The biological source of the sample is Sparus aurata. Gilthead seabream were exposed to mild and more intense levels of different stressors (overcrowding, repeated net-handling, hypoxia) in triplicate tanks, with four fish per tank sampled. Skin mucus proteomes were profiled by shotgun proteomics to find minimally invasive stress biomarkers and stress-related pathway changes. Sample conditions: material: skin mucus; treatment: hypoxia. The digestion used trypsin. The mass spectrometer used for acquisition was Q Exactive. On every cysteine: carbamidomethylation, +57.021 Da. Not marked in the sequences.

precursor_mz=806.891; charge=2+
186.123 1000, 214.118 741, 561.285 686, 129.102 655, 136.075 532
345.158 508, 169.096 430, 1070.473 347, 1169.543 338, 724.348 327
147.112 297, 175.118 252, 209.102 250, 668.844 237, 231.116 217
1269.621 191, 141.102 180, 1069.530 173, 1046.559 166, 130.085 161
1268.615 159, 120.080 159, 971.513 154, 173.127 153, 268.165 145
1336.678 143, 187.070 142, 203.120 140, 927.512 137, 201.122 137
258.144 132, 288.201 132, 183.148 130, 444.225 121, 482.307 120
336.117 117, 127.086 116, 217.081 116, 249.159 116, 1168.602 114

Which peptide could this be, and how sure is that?
NVMVVSCVYPTSEK (prob. 99%)

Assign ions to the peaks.
129.102 y1-18, 130.085 y1-17, 136.075 immonium Y, 147.112 y1, 186.123 a2, 203.120 int(VM-28), 214.118 b2, 217.081 int(SE), 231.116 int(VM), 258.144 y2-18, 345.158 b3, 444.225 b4, 561.285 y5, 724.348 y6, 1070.473 y9, 1169.543 y10, 1268.615 y11, 1269.621 y11 iso1

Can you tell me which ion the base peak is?
Peak m/z 186.123 -> a2: the first 2 residues (NV), charge 1+, minus CO.